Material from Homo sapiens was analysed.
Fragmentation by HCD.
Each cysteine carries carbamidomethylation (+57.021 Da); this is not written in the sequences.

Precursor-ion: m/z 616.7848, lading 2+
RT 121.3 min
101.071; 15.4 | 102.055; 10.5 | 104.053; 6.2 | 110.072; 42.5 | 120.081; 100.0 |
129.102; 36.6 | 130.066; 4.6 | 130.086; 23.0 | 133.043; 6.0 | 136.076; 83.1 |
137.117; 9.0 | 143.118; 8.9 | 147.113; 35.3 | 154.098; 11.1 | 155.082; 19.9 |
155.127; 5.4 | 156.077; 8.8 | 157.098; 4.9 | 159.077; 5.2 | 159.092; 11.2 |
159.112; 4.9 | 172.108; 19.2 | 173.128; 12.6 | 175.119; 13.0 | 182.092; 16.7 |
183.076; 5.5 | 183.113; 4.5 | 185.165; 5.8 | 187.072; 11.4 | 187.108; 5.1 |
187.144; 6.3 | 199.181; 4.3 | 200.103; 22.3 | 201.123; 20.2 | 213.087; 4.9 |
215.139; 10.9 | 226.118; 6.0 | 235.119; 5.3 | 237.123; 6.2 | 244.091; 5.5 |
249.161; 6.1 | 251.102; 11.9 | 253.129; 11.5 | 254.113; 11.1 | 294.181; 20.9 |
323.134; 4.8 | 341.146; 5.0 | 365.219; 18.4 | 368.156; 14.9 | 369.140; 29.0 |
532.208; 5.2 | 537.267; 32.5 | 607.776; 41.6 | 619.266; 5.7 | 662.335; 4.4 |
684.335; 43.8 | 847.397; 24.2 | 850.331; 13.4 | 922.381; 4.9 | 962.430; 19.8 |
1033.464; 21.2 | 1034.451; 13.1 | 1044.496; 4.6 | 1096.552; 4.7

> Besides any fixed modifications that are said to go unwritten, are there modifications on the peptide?
Negative.

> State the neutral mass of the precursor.
1231.555 Da; that is (m/z − 1.00728) times 2.

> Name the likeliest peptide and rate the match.
QAADYFGDAFK (99%)

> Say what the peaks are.
120.081 F immonium; 136.076 Y immonium; 684.335 y6; 607.776 precursor-H2O++; 129.102 y1-H2O; 147.113 y1; 537.267 y5; 369.140 b4-NH3; 847.397 y7; 130.086 y1-NH3; 200.103 b2; 1033.464 y9; 294.181 y2; 962.430 y8; 172.108 a2; 365.219 y3; 182.092 b2-H2O; 101.071 a1; 368.156 b4-H2O; 850.331 b8-H2O; 253.129 b3-H2O; 187.072 AD internal; 254.113 b3-NH3; 244.091 GDA internal; 183.076 b2-NH3; 159.077 AD-CO internal; 532.208 b5-NH3

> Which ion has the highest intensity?
m/z 120.081 = F immonium; the immonium ion of phenylalanine.

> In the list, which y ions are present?
y1, y2, y3, y5, y6, y7, y8 and y9.